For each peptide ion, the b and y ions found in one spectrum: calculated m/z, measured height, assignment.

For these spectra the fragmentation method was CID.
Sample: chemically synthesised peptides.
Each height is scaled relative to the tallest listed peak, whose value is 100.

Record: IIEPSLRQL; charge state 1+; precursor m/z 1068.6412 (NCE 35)
529.346 1 y4
653.387 2 b6
713.430 100 y6
809.488 19 b7
842.473 2 y7
937.547 7 b8
955.557 35 y8

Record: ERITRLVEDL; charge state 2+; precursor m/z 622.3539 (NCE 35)
247.129 2 y2
286.151 2 b2
328.696 2 b5++
376.171 1 y3
385.238 1 b6++
434.772 5 b7++
475.240 1 y4
499.293 12 b8++
500.283 6 b4
556.807 100 b9++
557.833 53 y9++
588.324 1 y5
656.384 1 b5
744.425 2 y6
845.473 4 y7
958.557 6 y8

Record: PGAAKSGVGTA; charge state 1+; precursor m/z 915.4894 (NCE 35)
297.156 16 b4
425.251 18 b5
491.246 3 y6
512.283 10 b6
569.304 11 b7
619.341 18 y7
668.373 98 b8
690.378 26 y8
725.394 37 b9
761.415 10 y9
826.442 100 b10

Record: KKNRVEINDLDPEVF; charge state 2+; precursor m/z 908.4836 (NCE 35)
491.250 34 y4
491.793 5 b8++
606.277 3 y5
626.410 1 b5
663.362 8 b11++
711.889 4 b12++
719.361 3 y6
755.452 4 b6
776.410 22 b13++
825.944 85 b14++
844.436 4 y14++
868.536 5 b7
982.579 3 b8
1097.606 17 b9
1210.690 8 b10
1325.717 100 b11
1559.770 1 y13